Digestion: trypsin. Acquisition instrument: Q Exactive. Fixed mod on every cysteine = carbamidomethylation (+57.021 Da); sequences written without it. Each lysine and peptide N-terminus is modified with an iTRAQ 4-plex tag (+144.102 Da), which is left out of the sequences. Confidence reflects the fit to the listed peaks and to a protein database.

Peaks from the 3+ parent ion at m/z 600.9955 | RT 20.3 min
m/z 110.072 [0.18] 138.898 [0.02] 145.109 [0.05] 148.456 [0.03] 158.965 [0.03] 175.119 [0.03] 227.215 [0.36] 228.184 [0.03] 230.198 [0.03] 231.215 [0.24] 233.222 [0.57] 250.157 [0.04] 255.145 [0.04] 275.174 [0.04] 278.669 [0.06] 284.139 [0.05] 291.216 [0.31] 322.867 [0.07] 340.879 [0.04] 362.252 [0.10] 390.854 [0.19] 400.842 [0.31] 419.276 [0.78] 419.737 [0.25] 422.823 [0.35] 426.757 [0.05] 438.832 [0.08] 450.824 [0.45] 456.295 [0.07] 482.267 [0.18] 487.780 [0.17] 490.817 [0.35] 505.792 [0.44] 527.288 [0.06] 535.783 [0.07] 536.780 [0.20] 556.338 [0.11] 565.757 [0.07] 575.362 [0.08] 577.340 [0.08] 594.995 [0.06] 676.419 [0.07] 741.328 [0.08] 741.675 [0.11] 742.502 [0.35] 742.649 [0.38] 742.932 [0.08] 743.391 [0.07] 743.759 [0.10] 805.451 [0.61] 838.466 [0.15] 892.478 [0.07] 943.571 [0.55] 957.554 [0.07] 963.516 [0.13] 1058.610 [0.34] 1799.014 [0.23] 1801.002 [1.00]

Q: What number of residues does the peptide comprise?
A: 13 residues in total.

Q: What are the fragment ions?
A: 291.216 -> y1 +K, 362.252 -> y2 +A, 419.276 -> y3 +G, 556.338 -> y4 +H, 278.669 -> y4^2, 838.466 -> y7 +PGQ, 419.737 -> y7^2, 577.340 -> b2 +CK, 805.451 -> b4 +ID, 892.478 -> b5 +S, 963.516 -> b6 +A, 482.267 -> b6^2, 594.995 -> prec-H2O^3, 110.072 -> H immonium, 145.109 -> tag ion

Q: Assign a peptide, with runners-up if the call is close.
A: CKIDSAPGQHGAK (99%)